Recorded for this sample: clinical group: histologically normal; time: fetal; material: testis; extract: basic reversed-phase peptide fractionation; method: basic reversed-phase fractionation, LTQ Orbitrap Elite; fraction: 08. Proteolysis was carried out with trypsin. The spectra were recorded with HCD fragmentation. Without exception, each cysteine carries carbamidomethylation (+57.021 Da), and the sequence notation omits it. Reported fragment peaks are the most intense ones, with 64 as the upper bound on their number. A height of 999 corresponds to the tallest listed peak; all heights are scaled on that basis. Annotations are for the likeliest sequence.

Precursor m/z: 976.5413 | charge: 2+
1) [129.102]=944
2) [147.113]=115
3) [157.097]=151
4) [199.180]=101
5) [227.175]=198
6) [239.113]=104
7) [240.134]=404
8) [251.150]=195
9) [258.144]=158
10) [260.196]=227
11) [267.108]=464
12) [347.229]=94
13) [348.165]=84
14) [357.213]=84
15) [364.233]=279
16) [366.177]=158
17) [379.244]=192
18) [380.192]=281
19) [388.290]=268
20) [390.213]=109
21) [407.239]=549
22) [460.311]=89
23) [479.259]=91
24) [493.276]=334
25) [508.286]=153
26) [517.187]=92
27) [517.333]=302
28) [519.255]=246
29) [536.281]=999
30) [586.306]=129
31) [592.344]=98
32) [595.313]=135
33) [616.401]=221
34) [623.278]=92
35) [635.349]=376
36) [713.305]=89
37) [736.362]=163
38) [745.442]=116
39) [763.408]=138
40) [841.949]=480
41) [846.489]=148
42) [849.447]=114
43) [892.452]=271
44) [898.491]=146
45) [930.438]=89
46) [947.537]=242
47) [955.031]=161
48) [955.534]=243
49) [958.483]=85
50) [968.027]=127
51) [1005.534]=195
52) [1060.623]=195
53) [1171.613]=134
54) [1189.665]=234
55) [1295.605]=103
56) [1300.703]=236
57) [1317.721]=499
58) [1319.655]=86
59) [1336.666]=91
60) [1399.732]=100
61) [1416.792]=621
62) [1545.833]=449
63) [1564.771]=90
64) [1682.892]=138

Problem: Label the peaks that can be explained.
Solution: 147.113 y1 | 260.196 y2 | 388.290 y3 | 517.333 y4 | 616.401 y5 | 745.442 y6 | 846.489 y7 | 947.537 y8 | 1060.623 y9 | 1189.665 y10 | 1317.721 y11 | 1416.792 y12 | 1545.833 y13 | 1682.892 y14 | 841.949 y14++ | 898.491 y15++ | 157.097 b1 | 407.239 b3 | 536.281 b4 | 635.349 b5 | 763.408 b6 | 892.452 b7 | 1005.534 b8 | 1336.666 b11 | 1564.771 b13 | 1300.703 y11-NH3 | 595.313 b10-H2O++ | 1319.655 b11-NH3 | 129.102 a1 | 379.244 a3 | 508.286 a4 | 968.027 precursor-NH3++ | 239.113 internal HE-CO | 240.134 internal EK-H2O | 251.150 internal LH | 258.144 internal EK | 267.108 internal HE | 348.165 internal HEV-H2O | 357.213 internal VEK | 366.177 internal HEV | 380.192 internal LHE | 479.259 internal LHEV

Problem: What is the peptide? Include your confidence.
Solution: (+43.01)-LLHEVQELTTEVEKIK, probability 99%